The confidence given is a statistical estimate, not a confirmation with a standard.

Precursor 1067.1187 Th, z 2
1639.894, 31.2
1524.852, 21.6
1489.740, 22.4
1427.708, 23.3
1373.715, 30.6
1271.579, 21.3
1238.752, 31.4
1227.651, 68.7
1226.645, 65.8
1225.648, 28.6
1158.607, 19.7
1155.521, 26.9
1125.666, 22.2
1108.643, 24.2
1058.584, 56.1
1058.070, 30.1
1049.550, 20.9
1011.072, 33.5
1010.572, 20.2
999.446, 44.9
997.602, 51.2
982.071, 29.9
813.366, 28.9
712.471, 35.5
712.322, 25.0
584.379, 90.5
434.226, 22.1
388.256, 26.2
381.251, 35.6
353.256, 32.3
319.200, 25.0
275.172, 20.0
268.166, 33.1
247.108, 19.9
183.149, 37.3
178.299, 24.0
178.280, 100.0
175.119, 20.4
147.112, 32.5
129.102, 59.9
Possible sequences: {"IGPILDTNALQGEVKPVLQK": "near certain"}
Modifications: none | Error: +1.1 ppm | Explained intensity: 45% | From protein: Serine/threonine-protein phosphatase 2A 65 kDa regulatory subunit A beta isoform (Ppp2r1b, Q7TNP2) | Residues: 559-578 | Order not fixed by the main ion series: T7-A9, G12-V14, P16-V17
Peak labels: 584.379 [y5], 129.102 [y1-H2O], 997.602 [y9], 381.251 [b4], 712.471 [y6], 1011.072 [y19^2 M+1], 268.166 [b3], 147.112 [y1], 353.256 [a4], 1238.752 [y11], 1639.894 [y15], 982.071 [y18^2], 388.256 [y3], 1108.643 [y10-NH3], 1125.666 [y10], 1524.852 [y14], 1010.572 [y19^2], 275.172 [y2]
Another precursor seems to contribute: QYANDNGVDGVWTYDDATK, 2+, precursor 1066.46. Ions: 319.200 [y3], 434.226 [y4], 813.366 [y7], 999.446 [y8]

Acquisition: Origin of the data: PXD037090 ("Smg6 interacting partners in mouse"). Sample: Mus musculus. Protease used: trypsin. Measured on LTQ Orbitrap Elite (HCD).